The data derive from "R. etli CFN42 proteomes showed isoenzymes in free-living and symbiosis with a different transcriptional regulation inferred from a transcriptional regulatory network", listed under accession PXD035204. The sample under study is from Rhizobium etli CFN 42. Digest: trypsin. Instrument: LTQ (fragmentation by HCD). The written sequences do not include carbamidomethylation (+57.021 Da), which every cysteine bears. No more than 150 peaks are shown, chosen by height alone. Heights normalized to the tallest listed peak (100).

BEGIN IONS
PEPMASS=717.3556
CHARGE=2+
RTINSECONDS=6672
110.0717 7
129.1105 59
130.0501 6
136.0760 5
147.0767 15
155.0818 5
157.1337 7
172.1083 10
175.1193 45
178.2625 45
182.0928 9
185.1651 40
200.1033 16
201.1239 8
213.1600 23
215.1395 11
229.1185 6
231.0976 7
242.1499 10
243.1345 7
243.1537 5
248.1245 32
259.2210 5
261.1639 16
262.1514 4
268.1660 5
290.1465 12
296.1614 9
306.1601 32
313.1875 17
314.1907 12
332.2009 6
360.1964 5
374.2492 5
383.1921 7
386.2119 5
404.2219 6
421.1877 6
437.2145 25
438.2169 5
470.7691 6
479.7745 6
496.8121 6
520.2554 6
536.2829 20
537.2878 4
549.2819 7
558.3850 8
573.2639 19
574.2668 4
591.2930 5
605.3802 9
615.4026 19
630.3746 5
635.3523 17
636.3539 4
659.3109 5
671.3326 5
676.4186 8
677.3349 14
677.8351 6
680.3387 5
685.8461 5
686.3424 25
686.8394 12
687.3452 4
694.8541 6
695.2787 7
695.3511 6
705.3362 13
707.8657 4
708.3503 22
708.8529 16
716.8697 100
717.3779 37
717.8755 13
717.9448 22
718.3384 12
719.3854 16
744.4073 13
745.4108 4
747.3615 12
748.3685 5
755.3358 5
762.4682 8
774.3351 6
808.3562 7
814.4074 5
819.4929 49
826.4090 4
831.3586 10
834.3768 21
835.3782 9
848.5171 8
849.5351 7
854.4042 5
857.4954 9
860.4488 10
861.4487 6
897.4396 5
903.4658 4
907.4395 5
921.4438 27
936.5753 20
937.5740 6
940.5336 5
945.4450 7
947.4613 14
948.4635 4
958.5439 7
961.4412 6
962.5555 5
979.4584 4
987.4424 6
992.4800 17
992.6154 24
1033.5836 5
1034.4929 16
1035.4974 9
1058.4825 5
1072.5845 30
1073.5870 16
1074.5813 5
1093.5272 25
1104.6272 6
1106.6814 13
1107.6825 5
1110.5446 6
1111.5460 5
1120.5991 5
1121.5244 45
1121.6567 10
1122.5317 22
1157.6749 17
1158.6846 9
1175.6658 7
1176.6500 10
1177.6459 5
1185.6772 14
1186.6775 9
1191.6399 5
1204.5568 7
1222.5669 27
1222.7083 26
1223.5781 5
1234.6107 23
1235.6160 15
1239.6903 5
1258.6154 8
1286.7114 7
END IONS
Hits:
- QAISSLENAVDMR	0.99
Theoretical neutral mass: 1432.6980 Da | Explained intensity: 22% | Cleavages seen: 11 of 12 | Protein's organism: Rhizobium etli | Order not shown by the fragments: Q1-A2
Annotated peaks:
ion	m/z
y1	175.1193
y2	306.1601
y3	421.1877
y4	520.2554
y5	591.2930
y6	705.3362
y7	834.3768
y8	947.4613
y9	1034.4929
y10	1121.5244
y11	1234.6107
b2	200.1033
b3	313.1875
b2-H2O	182.0928
b3-NH3	296.1614
b4-NH3	383.1921
b9-NH3	897.4396
b11-H2O	1110.5446
a2	172.1083
prec-H2O 2+	708.3503
prec-H2O 2+ isotope	708.8529
y7 isotope	835.3782
y8 isotope	948.4635
y9 isotope	1035.4974
b11-H2O isotope	1111.5460
y10 isotope	1122.5317
y11 isotope	1235.6160